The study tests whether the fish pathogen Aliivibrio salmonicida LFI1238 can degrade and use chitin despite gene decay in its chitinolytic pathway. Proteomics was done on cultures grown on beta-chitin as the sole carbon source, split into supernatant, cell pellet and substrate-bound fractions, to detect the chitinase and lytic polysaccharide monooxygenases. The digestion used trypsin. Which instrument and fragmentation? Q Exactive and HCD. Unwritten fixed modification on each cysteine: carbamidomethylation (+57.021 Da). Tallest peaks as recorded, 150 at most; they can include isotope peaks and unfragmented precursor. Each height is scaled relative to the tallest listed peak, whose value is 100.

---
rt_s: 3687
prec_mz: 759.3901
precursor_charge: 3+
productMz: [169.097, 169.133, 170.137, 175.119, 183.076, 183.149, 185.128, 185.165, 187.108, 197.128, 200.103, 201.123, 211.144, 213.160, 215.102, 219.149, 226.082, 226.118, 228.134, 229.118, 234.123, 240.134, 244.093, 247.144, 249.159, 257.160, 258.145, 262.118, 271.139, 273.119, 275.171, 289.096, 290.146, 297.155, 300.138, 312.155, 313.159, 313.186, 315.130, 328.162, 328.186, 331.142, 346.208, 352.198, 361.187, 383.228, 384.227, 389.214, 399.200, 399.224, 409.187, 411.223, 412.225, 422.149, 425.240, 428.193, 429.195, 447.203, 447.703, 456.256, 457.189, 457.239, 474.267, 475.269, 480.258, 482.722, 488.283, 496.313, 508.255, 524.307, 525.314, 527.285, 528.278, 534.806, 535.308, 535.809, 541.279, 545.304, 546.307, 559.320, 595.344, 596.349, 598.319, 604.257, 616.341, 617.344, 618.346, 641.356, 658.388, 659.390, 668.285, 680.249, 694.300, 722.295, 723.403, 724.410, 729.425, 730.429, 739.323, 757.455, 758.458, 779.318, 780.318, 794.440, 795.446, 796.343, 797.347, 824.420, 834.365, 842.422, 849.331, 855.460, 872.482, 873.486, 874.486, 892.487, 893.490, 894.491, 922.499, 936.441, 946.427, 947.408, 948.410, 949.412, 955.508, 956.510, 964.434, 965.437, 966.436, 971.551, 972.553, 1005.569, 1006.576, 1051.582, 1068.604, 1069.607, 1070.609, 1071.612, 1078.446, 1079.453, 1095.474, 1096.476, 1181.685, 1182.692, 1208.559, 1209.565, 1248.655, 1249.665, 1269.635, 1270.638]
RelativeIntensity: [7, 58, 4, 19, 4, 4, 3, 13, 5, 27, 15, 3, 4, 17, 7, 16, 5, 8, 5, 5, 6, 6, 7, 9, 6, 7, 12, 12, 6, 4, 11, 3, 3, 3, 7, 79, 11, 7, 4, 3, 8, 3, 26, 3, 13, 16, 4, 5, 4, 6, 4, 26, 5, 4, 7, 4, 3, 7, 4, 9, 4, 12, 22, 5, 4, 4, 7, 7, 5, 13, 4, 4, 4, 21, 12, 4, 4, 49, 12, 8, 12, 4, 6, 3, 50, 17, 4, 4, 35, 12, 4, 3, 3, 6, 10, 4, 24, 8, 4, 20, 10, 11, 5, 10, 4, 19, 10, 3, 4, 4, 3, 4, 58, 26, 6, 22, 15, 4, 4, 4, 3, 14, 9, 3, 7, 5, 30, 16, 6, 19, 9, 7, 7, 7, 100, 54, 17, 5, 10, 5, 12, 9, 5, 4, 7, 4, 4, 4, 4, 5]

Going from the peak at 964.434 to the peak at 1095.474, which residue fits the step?
Difference 131.040, in line with methionine (M) (residue mass 131.040).

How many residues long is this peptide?
21 residues.

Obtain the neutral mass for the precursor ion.
Taking the proton mass 1.00728 off the m/z and then multiplying by 3 gives 2275.148 Da.

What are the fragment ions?
275.171 y2 +QK, 346.208 y3 +A, 474.267 y4 +Q, 545.304 y5 +A, 658.388 y6 +L, 757.455 y7 +V, 872.482 y8 +D, 971.551 y9 +V, 1068.604 y10 +P, 534.806 y10 2+, 1181.685 y11 +L, 247.144 b2 +VF, 361.187 b3 +N, 508.255 b4 +F, 668.285 b5 +C, 739.323 b6 +A, 796.343 b7 +G, 964.434 b9 +PA, 1095.474 b10 +M, 1208.559 b11 +L, 257.160 y2-H2O, 258.145 y2-NH3, 456.256 y4-H2O, 457.239 y4-NH3, 528.278 y5-NH3, 641.356 y6-NH3, 855.460 y8-NH3, 1051.582 y10-NH3, 722.295 b6-NH3, 779.318 b7-NH3, 946.427 b9-H2O, 947.408 b9-NH3, 1078.446 b10-NH3, 219.149 a2, 480.258 a4, 936.441 a9, 169.097 internal PA, 169.133 internal PV-CO, 183.149 internal LP-CO, 185.128 internal LA, 187.108 internal VD-CO, 197.128 internal PV, 200.103 internal AQ, 211.144 internal LP, 215.102 internal VD, 226.118 internal AGP, 234.123 internal FN-CO, 262.118 internal FN, 271.139 internal AQA, 289.096 internal CAG, 297.155 internal AGPA, 300.138 internal PAM, 312.155 internal PVD, 313.186 internal LAQ, 328.162 internal QAQ, 328.186 internal DVL, 384.227 internal LAQA, 399.200 internal AQAQ, 399.224 internal DVLA, 409.187 internal FNF, 411.223 internal PVDV, 422.149 internal NFC, 425.240 internal LPVD, 524.307 internal PVDVL, 595.344 internal PVDVLA, 170.137 internal PV-CO isotope, 313.159 internal PVD isotope, 412.225 internal PVDV isotope, 475.269 y4 isotope, 525.314 internal PVDVL isotope, 535.308 y10 2+ isotope, 535.809 y10 2+ 2nd isotope, 546.307 y5 isotope, 596.349 internal PVDVLA isotope, 659.390 y6 isotope, 758.458 y7 isotope, 780.318 b7-NH3 isotope, 797.347 b7 isotope, 873.486 y8 isotope, 874.486 y8 2nd isotope, 948.410 b9-NH3 isotope, 949.412 b9-NH3 2nd isotope, 965.437 b9 isotope, 966.436 b9 2nd isotope, 972.553 y9 isotope, 1069.607 y10 isotope, 1070.609 y10 2nd isotope, 1071.612 y10 3rd isotope, 1079.453 b10-NH3 isotope, 1096.476 b10 isotope, 1182.692 y11 isotope, 1209.565 b11 isotope

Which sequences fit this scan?
1) VFNFCAGPAMLPVDVLAQAQK (secure, 99%)
Probably mixed in: VLVEEASNIANELYLGAVVDR/3 at m/z 758.74, with 175.119 y1, 213.160 b2, 290.146 y2, 389.214 y3, 488.283 y4, 559.320 y5, 616.341 y6, 729.425 y7, 842.422 b8, 892.487 y8, 955.508 b9, 1005.569 y9, 1248.655 y11, 1269.635 b12